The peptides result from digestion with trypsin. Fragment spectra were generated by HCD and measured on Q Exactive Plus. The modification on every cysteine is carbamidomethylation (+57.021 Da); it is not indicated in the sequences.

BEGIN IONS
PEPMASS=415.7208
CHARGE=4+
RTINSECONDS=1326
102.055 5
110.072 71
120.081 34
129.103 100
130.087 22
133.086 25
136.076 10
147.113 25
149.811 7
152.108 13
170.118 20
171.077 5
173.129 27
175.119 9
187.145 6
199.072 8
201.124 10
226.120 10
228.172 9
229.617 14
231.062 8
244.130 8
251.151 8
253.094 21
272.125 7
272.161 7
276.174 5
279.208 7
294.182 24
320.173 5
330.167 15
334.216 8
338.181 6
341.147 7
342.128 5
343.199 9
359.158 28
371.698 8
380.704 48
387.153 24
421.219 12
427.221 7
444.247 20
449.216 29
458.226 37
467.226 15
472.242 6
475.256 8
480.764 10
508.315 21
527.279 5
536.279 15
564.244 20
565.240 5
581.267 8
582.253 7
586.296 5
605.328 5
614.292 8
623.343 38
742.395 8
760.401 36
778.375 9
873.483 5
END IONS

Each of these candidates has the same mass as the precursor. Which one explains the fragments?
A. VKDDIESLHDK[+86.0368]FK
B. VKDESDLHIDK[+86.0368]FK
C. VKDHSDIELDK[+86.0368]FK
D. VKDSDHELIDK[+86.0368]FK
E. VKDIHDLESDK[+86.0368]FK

Option A: VKDDIESLHDK[+86.0368]FK.

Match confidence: 90%
Assignments:
immonium E 102.06
immonium H 110.07
immonium F 120.08
y1-H2O 129.10
y1-NH3 130.09
y1 147.11
SL-CO internal 173.13
SL internal 201.12
b2 228.17
b4++ 229.62
DD internal 231.06
KD internal 244.13
LH internal 251.15
HD internal 253.09
y2-H2O 276.17
y2 294.18
SLH-H2O internal 320.17
DK[+86.0368] internal 330.17
SLH internal 338.18
b3 343.20
KDD internal 359.16
y5-H2O++ 371.70
y5++ 380.70
b4 458.23
HDK[+86.0368] internal 467.23
KDDI internal 472.24
y7++ 480.76
y3 508.32
y8-H2O++ 536.28
y4-H2O 605.33
HDK[+86.0368]F internal 614.29
y4 623.34
y5-H2O 742.40
y5 760.40
y6 873.48